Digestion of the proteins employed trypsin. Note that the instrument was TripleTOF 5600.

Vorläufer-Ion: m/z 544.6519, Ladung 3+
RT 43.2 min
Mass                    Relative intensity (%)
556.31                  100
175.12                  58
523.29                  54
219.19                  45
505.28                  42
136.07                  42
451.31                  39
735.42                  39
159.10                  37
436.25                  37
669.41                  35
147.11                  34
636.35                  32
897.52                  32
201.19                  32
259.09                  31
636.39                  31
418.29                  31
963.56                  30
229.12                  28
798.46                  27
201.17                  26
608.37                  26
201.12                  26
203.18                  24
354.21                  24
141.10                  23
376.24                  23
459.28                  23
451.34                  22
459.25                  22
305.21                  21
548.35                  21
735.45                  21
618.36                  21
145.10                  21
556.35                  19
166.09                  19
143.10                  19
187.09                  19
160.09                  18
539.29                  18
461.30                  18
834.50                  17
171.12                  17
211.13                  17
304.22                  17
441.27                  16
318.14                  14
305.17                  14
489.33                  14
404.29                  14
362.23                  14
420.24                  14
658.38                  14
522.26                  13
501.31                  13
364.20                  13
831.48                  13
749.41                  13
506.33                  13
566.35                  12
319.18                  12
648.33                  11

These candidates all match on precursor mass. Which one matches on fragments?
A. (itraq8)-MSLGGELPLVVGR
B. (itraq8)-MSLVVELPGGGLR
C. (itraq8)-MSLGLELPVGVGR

Best fit: B

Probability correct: 99%
Identified fragments:
| m/z | ion |
|---|---|
| 175.12 | y1 |
| 436.25 | b1 |
| 441.27 | LVVE internal |
| 459.28 | y5 |
| 505.28 | b2-H2O |
| 523.29 | b2 |
| 539.29 | y6-NH3 |
| 556.31 | y6 |
| 608.37 | a3 |
| 618.36 | b3-H2O |
| 669.41 | y7 |
| 735.45 | b4 |
| 798.46 | y8 |
| 834.50 | b5 |
| 897.52 | y9 |
| 963.56 | b6 |